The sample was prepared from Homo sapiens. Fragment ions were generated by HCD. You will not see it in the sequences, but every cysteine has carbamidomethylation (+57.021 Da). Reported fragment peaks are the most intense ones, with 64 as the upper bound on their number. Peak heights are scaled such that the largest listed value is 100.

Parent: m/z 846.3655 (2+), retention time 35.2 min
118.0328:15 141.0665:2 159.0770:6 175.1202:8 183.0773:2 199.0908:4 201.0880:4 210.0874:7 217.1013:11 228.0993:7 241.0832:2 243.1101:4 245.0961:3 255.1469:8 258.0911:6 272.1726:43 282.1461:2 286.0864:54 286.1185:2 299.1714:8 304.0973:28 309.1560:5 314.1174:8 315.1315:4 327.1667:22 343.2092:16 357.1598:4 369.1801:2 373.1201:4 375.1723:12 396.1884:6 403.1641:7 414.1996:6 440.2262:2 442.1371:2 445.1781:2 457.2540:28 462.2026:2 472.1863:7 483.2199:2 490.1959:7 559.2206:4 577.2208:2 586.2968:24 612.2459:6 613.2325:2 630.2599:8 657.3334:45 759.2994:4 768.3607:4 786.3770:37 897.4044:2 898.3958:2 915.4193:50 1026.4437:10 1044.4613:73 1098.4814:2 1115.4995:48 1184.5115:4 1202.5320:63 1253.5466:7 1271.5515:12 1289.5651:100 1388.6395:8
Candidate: [Acetyl]-TCVSSAEEEAENAPR
Confidence in the match: 0.99
PTMs: acetylation on the N-terminus
Formula: C66H106N20O30S
Calculated monoisotopic mass: 1690.7104 Da
Precursor error: +3.5 ppm
Protein match: Ephrin type-A receptor 7 (EPHA7, Q15375)
Location: 233-247
Precursor neutral mass: 1690.716 Da
Order not fixed by the main ion series: T1-C2
Fragment ions: internal-SA-H2O 141.0665 | internal-SA 159.0770 | y1 175.1202 | internal-AE-H2O 183.0773 | internal-AE 201.0880 | y2-NH3 255.1469 | y2 272.1726 | b2-H2O 286.0864 | b2 304.0973 | internal-AEN 315.1315 | y3 343.2092 | a3 375.1723 | b3 403.1641 | y4-NH3 440.2262 | y4 457.2540 | a4 462.2026 | b4-H2O 472.1863 | b4 490.1959 | b5-H2O 559.2206 | y5 586.2968 | b6-H2O 630.2599 | y6 657.3334 | b7-H2O 759.2994 | y7-H2O 768.3607 | y7 786.3770 | y8-H2O 897.4044 | y8-NH3 898.3958 | y8 915.4193 | y9-H2O 1026.4437 | y9 1044.4613 | y10-NH3 1098.4814 | y10 1115.4995 | y11-H2O 1184.5115 | y11 1202.5320 | y12-H2O 1271.5515 | y12 1289.5651 | y13 1388.6395